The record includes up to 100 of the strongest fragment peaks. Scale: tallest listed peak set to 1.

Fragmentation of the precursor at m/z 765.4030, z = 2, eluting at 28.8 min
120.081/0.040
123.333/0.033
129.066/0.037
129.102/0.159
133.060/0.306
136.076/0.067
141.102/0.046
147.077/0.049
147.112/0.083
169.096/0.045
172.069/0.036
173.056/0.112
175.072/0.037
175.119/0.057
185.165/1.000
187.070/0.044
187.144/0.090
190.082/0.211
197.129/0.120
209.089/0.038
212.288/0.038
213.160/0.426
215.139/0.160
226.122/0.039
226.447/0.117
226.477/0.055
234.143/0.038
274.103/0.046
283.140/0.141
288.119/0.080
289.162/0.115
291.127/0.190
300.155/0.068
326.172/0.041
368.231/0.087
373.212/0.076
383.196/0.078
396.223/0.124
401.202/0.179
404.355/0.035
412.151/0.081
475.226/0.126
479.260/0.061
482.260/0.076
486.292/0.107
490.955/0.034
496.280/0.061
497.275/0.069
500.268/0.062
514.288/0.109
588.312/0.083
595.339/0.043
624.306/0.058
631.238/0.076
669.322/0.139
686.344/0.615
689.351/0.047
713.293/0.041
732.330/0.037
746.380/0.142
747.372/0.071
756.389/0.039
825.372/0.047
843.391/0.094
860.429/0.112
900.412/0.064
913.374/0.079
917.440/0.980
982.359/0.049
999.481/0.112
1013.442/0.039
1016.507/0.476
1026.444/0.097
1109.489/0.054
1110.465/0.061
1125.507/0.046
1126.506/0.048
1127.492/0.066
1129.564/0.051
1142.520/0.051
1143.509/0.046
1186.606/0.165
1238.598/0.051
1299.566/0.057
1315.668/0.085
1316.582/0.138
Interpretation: LTEGLVGNGTIGEGGR - 99%
Elemental formula: C63H108N20O24
Backbone bonds with an ion: 12 of 15
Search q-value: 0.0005
Observed mass: 1528.791 Da
Residues the ladder does not order: L1-T2, G12-E13
Fragment annotation:
y(1) 175.119
a(2) 187.144
b(2)-H2O 197.129
b(2) 215.139
internal-TEG 288.119
y(3) 289.162
internal-EGL 300.155
b(3)-H2O 326.172
b(4)-H2O 383.196
b(4) 401.202
y(5) 475.226
a(5) 486.292
b(5)-H2O 496.280
b(5) 514.288
y(6) 588.312
b(6)-H2O 595.339
y(7) 689.351
y(8) 746.380
precursor-H2O++ 756.389
y(9)-NH3 843.391
y(9) 860.429
y(10)-NH3 900.412
y(10) 917.440
y(11)-NH3 999.481
y(11) 1016.507
y(13) 1186.606
y(14) 1315.668

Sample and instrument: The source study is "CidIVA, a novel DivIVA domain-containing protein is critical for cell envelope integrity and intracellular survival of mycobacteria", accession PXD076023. Sample conditions: organism: Mycobacterium smegmatis; material: cell lysate immunoprecipitate; treatment: anti-FLAG pull-down; time: 12 h growth. Digestion enzyme: trypsin. For these measurements the instrument was orbitrap and fragmentation was done by HCD.